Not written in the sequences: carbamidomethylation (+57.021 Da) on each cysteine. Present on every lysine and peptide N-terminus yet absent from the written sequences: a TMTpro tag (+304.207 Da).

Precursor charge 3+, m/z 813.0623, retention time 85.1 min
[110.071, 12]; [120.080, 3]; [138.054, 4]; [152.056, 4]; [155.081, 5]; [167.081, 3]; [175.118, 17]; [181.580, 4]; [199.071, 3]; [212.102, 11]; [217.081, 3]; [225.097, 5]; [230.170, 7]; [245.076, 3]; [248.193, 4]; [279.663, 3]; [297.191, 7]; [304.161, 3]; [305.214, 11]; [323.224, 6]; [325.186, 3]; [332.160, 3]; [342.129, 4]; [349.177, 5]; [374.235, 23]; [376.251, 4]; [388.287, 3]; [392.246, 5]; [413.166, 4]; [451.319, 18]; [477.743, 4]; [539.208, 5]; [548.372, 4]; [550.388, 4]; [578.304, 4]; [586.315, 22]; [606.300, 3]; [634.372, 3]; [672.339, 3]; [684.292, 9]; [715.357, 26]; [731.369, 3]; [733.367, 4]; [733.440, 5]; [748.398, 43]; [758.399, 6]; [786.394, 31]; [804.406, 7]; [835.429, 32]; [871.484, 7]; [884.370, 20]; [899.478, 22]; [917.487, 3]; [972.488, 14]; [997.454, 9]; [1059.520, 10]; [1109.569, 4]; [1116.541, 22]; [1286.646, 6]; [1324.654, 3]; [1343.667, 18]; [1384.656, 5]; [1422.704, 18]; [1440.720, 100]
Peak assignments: 175.118 (y1), 304.161 (y2), 748.398 (y6), 835.429 (y7), 972.488 (y8), 1059.520 (y9), 1116.541 (y10), 1286.646 (y12), 1343.667 (y13), 672.339 (y13²⁺), 1440.720 (y14), 684.292 (b3), 884.370 (b5), 997.454 (b6), 731.369 (y6-NH3), 477.743 (y8-H2O²⁺), 1422.704 (y14-H2O), 804.406 (y16-NH3²⁺), 586.315 (b3-H3PO4), 715.357 (b4-H3PO4), 786.394 (b5-H3PO4), 899.478 (b6-H3PO4), 155.081 (PG internal), 212.102 (PGG internal), 217.081 (DE-CO internal), 225.097 (SH internal), 245.076 (DE internal), 325.186 (LPGG internal), 332.160 (PYA internal), 342.129 (PDE internal), 413.166 (PDEA internal), 110.071 (Imm-H), 305.214 (tag ion)
Plausible peptides: {"S(+79.97)PDEALPGGLGSHSPYALER": 0.99}
Monoisotopic mass: 2436.1647 Da; Mass error: +0.1 ppm; Bond coverage: 12 of 19; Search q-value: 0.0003; Protein's organism: Mus musculus; Stretches of unproven order: S1-D3, E4-A5, G9-L10, P15-L18

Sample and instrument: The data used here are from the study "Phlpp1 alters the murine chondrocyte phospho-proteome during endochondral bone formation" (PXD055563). Organism of origin: Mus musculus. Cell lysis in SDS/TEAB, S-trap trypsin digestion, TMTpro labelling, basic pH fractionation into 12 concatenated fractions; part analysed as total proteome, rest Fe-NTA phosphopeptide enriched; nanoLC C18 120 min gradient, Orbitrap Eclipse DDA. Sample details: material: chondrocytes; extract: phosphopeptide enriched (Fe-NTA); fraction: 12. Cleaved with trypsin.